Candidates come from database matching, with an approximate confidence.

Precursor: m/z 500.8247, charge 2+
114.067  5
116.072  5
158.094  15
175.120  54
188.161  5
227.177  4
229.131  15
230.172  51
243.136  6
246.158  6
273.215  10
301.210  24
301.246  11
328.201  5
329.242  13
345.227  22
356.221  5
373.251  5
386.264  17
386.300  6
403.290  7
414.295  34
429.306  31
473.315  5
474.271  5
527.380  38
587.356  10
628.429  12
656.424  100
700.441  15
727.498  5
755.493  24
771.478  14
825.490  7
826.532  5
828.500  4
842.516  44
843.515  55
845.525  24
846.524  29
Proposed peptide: (tmt)-ALLEVAR - 0.99
Modified residues: a TMT 6/10/11-plex tag on the N-terminus
Formula: C42[13C]4H82N11[15N]O12
Calculated monoisotopic mass: 999.6280 Da
Error: +6.9 ppm
Explained intensity: 63%
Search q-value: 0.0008
Protein: Threonylcarbamoyladenosine tRNA methylthiotransferase MtaB (Dhaf_4295, B8FUN0)
Position in protein: 366-372
Protein's organism: Desulfitobacterium hafniense
Measured neutral mass: 999.635 Da
Order taken from the database: none
Peaks accounted for: 158.094: y1-17; 175.120: y1; 227.177: LL internal; 229.131: y2-17; 230.172: whole tag; 243.136: LE internal; 246.158: y2; 273.215: a1; 301.210: b1; 328.201: y3-17; 345.227: y3; 356.221: LLE internal; 386.300: a2; 414.295: b2; 474.271: y4; 527.380: b3; 587.356: y5; 628.429: a4; 656.424: b4; 700.441: y6; 727.498: a5; 755.493: b5; 826.532: b6

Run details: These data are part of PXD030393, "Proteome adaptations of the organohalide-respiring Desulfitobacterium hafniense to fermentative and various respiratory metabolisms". The sample was obtained from Desulfitobacterium hafniense DCB-2. Conditions of this sample: strain: DCB-2; material: cells; extract: OFF-Gel peptide fraction; fraction: 07. Enzymatic digestion was performed using trypsin. The instrument in this experiment was Orbitrap Fusion Lumos; ions were fragmented by HCD.